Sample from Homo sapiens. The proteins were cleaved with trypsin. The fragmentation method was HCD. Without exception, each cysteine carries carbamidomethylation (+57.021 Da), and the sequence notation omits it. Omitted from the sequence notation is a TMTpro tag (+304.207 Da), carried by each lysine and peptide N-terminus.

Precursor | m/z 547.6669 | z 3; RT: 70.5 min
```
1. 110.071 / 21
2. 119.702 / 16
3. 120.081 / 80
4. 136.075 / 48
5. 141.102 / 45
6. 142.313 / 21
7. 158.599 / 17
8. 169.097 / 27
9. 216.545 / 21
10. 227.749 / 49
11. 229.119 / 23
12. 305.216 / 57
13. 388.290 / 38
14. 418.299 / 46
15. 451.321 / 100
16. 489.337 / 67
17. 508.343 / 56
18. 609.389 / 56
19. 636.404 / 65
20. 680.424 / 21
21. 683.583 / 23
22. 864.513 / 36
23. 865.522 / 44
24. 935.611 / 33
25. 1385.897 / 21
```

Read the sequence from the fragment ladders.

The 3+ precursor at m/z 547.6669 corresponds to a neutral mass of 1639.979 Da.

y series from the C-terminal end, starting value H2O + H+ (19.018):
y1 451.321: +432.303 = K(+304.21)
y2 508.343: +57.022 = G
y3 609.389: +101.046 = T
y4 680.424: +71.035 = A
MH+ minus the last y ion: 960.56 = an unread stretch

From a start of one proton (1.007), the b ions read from the N-terminal end:
b1 418.299: +417.292 = L/I with the terminal +304.21
b2 489.337: +71.038 = A
b3 636.404: +147.067 = F
b5 864.513: +228.109 = a gap that fits D + L/I, or E + V, or M + P (order open)

Joining the ladders at b 864.513 and y 680.424: 97.06 = P

Putting the steps together: LAF(228.109 Da)PATGK. This is not a full sequence. Each L may be isoleucine.

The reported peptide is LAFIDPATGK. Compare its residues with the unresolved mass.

ID weighs 228.111, for the gap of 228.109.
The whole peptide comes to 1639.979 Da, against 1639.979 measured.

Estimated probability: 99%
Interpreted peaks:
120.081 → immonium F
141.102 → internal-PA-CO
169.097 → internal-PA
229.119 → internal-ID
305.216 → cleaved tag
418.299 → b(1)
451.321 → y(1)
489.337 → b(2)
508.343 → y(2)
609.389 → y(3)
636.404 → b(3)
680.424 → y(4)
864.513 → b(5)